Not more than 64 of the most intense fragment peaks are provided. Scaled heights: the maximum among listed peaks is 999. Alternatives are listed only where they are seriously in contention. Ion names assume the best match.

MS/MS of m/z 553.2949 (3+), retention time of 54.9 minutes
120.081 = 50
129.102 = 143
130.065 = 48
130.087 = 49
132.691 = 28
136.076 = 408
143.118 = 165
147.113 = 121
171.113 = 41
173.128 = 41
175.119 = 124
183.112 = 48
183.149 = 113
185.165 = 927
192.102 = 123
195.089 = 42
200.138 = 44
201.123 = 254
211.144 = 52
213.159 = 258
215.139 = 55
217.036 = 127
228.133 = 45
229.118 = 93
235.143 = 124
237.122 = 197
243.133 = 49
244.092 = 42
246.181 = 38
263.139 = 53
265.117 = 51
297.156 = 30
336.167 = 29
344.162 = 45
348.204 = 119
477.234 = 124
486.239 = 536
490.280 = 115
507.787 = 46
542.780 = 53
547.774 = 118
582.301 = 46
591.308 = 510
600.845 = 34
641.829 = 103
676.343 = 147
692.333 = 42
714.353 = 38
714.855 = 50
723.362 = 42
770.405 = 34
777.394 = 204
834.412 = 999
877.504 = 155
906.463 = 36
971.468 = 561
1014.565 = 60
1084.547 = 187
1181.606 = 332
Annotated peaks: 136.076 (Imm-Y), 175.119 (y1), 183.149 (internal-PL-CO), 185.165 (a2), 195.089 (internal-HG), 211.144 (internal-PL), 213.159 (b2), 235.143 (internal-VY-CO), 237.122 (internal-YT-CO), 263.139 (internal-VY), 265.117 (internal-YT), 348.204 (internal-PLH), 477.234 (y9-H2O²⁺), 486.239 (y9²⁺), 490.280 (y4), 542.780 (y10²⁺), 582.301 (y11-H2O²⁺), 591.308 (y11²⁺), 641.829 (y12²⁺), 676.343 (y6), 714.353 (y13-H2O²⁺), 714.855 (y13-NH3²⁺), 723.362 (y13²⁺), 777.394 (y7), 834.412 (y8), 971.468 (y9), 1084.547 (y10), 1181.606 (y11)
Best hit: IVYTPLHGTGEMLAR (prob. 99%)
Modifications: none | Formula: C74H120N20O21S | Calculated mass: 1656.8658 Da | Precursor error: -1.7 ppm | Intensity explained: 74% | Bond coverage: 10 of 14 | Species: Streptococcus mutans | Observed mass: 1656.863 Da | Order not shown by the fragments: I1-V2, G10-E11, M12-A14

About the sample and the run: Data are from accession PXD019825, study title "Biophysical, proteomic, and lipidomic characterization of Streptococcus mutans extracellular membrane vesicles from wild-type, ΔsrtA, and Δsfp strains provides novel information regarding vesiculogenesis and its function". The material is from Streptococcus mutans serotype C. The sample: material: cytoplasmic membrane; medium: Terleckyj defined medium; genotype: sfp deletion. The digesting enzyme was trypsin. Recorded on Q Exactive HF.